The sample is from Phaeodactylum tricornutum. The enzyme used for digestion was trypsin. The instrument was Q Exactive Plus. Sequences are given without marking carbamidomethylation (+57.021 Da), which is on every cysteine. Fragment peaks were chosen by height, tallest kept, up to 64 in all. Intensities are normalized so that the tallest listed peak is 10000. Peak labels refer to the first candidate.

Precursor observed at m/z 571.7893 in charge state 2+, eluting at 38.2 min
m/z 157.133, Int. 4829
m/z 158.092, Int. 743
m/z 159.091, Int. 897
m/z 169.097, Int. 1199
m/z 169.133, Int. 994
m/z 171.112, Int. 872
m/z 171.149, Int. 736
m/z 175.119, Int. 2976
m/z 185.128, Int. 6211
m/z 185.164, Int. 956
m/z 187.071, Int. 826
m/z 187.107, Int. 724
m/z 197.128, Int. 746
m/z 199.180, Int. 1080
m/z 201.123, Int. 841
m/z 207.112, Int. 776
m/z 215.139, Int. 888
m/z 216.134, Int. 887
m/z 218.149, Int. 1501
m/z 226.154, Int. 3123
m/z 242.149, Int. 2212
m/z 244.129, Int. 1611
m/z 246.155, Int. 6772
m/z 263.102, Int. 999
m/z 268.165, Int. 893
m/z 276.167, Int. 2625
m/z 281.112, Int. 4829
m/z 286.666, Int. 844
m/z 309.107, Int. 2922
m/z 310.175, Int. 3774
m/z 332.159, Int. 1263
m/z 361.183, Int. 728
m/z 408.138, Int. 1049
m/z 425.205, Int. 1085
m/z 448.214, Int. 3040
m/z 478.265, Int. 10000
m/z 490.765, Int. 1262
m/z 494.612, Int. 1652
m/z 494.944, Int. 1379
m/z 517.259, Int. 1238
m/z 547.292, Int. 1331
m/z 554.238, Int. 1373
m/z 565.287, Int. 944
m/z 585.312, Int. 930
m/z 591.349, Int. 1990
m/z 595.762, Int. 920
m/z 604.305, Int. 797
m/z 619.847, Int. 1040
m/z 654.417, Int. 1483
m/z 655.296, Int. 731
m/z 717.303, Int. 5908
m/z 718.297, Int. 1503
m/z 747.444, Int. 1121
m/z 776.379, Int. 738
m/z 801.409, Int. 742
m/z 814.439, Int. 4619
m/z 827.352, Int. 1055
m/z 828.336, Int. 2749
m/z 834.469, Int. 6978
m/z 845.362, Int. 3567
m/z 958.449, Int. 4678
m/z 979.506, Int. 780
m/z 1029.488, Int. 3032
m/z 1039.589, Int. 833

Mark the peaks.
{"185.128": "b2", "717.303": "y5", "157.133": "a2", "958.449": "y7", "310.175": "y2", "845.362": "y6", "1029.488": "y8", "828.336": "y6-NH3", "554.238": "y4", "425.205": "y3", "827.352": "y6-H2O", "408.138": "internal-YED"}

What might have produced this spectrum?
LALQYEDYK
Assignment confidence: high, 99%
Another precursor seems to contribute: SKDDTKEGEEAFFEGAAPKPAVVSDAR (5+, m/z 571.08): y1 175.119, b2 216.134, y2 246.155, y3 361.183, y4 448.214, y8 814.439, y10 1039.589